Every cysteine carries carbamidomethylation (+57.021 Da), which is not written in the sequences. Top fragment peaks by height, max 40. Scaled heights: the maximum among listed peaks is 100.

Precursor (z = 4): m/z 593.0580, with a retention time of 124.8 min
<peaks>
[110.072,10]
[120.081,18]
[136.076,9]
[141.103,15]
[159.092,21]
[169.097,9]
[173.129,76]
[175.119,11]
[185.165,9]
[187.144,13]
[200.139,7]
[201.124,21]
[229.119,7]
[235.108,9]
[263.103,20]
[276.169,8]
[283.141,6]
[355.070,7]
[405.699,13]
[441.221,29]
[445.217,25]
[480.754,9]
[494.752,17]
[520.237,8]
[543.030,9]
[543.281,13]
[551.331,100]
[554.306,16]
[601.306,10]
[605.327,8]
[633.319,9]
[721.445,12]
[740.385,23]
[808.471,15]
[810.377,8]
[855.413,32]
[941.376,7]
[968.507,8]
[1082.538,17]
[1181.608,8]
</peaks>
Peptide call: SLPANVNHQQVVNIDWIHER (90%)
Modifications: none | Theoretical neutral mass: 2368.2036 Da | Precursor error: -0.3 ppm | Matched intensity: 48% | Bond coverage: 8 of 19 | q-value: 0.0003 | From protein: Glutamyl-tRNA(Gln) amidotransferase subunit B, mitochondrial (GATB, A0A8V0XY32) | Species: Gallus gallus | Measured neutral mass: 2368.203 Da
Matched peaks:
<peaks>
[110.072,10] imm. H
[120.081,18] unknown
[136.076,9] unknown
[141.103,15] PA-CO internal
[159.092,21] imm. W
[169.097,9] PA internal
[173.129,76] a2
[175.119,11] y1
[185.165,9] unknown
[187.144,13] unknown
[200.139,7] unknown
[201.124,21] b2
[229.119,7] ID internal
[235.108,9] unknown
[263.103,20] unknown
[276.169,8] unknown
[283.141,6] PAN internal
[355.070,7] unknown
[405.699,13] unknown
[441.221,29] y3
[445.217,25] unknown
[480.754,9] unknown
[494.752,17] unknown
[520.237,8] unknown
[543.030,9] y18++++
[543.281,13] y18++++ 13C
[551.331,100] unknown
[554.306,16] y4
[601.306,10] unknown
[605.327,8] unknown
[633.319,9] unknown
[721.445,12] unknown
[740.385,23] y5
[808.471,15] unknown
[810.377,8] unknown
[855.413,32] y6
[941.376,7] unknown
[968.507,8] unknown
[1082.538,17] y8
[1181.608,8] y9
</peaks>

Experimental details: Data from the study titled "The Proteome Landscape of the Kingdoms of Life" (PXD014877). Digestion of the proteins employed trypsin. Peptides were fragmented with HCD and the spectra were recorded on Q Exactive.